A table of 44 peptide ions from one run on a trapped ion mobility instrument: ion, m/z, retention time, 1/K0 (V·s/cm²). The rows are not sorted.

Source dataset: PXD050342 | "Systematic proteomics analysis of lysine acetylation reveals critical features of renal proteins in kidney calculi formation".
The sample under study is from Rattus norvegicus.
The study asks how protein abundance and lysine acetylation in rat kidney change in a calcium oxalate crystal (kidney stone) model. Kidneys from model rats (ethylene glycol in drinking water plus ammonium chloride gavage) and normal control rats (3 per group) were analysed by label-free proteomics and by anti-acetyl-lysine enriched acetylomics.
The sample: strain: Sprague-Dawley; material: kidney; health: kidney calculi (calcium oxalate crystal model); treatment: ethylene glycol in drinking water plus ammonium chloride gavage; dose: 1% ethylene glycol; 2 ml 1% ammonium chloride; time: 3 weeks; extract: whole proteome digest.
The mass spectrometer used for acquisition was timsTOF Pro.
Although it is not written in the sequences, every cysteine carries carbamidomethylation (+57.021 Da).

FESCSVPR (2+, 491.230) RT 14.4 min; 1/K0 = 0.869
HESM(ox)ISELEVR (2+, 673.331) RT 23.7 min; 1/K0 = 0.994
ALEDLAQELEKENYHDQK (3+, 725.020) RT 52.2 min; 1/K0 = 1.002
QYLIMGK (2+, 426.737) RT 32.7 min; 1/K0 = 0.813
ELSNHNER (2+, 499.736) RT 5.2 min; 1/K0 = 0.842
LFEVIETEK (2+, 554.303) RT 46.9 min; 1/K0 = 0.911
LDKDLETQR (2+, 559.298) RT 9.0 min; 1/K0 = 0.921
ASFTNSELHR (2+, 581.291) RT 13.6 min; 1/K0 = 0.922
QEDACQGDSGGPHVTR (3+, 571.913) RT 8.0 min; 1/K0 = 0.905
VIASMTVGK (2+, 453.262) RT 22.3 min; 1/K0 = 0.807
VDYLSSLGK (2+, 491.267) RT 43.7 min; 1/K0 = 0.852
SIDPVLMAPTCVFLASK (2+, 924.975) RT 80.0 min; 1/K0 = 1.192
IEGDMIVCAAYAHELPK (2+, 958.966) RT 57.0 min; 1/K0 = 1.254
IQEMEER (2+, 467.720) RT 9.4 min; 1/K0 = 0.839
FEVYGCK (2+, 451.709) RT 22.8 min; 1/K0 = 0.817
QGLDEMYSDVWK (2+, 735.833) RT 62.2 min; 1/K0 = 1.033
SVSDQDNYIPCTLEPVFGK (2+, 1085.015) RT 72.4 min; 1/K0 = 1.240
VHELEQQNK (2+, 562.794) RT 6.4 min; 1/K0 = 0.913
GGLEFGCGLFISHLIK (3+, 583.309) RT 79.2 min; 1/K0 = 0.812
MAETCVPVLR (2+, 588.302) RT 40.1 min; 1/K0 = 0.915
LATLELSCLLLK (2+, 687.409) RT 80.0 min; 1/K0 = 1.028
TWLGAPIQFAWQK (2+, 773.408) RT 79.3 min; 1/K0 = 1.063
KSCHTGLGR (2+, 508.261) RT 5.4 min; 1/K0 = 0.839
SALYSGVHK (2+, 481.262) RT 10.5 min; 1/K0 = 0.862
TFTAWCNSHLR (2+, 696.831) RT 33.8 min; 1/K0 = 1.013
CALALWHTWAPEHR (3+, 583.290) RT 53.7 min; 1/K0 = 0.876
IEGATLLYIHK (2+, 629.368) RT 44.4 min; 1/K0 = 0.997
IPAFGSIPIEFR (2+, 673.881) RT 78.7 min; 1/K0 = 1.014
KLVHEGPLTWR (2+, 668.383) RT 26.9 min; 1/K0 = 1.003
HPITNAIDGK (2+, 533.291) RT 11.1 min; 1/K0 = 0.895
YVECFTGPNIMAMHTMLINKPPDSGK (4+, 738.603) RT 68.8 min; 1/K0 = 1.019
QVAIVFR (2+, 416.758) RT 40.1 min; 1/K0 = 0.802
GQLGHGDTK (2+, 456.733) RT 5.3 min; 1/K0 = 0.817
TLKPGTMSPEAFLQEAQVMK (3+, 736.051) RT 73.9 min; 1/K0 = 0.935
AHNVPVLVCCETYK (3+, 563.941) RT 33.2 min; 1/K0 = 0.830
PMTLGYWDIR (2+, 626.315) RT 68.9 min; 1/K0 = 0.961
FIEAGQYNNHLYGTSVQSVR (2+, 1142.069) RT 41.3 min; 1/K0 = 1.297
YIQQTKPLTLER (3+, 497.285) RT 26.2 min; 1/K0 = 0.826
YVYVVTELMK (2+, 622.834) RT 66.4 min; 1/K0 = 0.962
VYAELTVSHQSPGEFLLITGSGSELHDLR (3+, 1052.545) RT 74.9 min; 1/K0 = 1.314
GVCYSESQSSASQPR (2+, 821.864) RT 11.1 min; 1/K0 = 1.045
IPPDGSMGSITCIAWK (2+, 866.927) RT 67.2 min; 1/K0 = 1.124
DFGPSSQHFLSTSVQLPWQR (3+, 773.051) RT 76.8 min; 1/K0 = 0.961
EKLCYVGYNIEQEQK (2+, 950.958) RT 35.4 min; 1/K0 = 1.142